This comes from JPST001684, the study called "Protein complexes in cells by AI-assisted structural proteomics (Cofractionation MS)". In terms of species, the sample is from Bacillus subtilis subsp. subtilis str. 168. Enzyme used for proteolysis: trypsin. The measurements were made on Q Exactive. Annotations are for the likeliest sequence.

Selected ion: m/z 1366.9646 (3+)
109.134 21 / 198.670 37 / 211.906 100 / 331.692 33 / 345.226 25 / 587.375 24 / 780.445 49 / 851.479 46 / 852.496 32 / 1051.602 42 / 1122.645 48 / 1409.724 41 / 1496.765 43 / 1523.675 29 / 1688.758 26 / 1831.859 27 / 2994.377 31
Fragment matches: {"345.226": "y3", "780.445": "y7", "851.479": "y8", "1051.602": "y10", "1122.645": "y11", "1409.724": "y14", "1496.765": "y15", "1523.675": "b13-H2O", "1688.758": "b32²⁺"}
Proposed peptide: DSFNVVDHYTYSIC[+71.0371]GDGDLMEGISSEAASLAGHLQLGR
Est. probability: 60%
Also possible: other (prob. 40%)
Observed mass: 4097.872 Da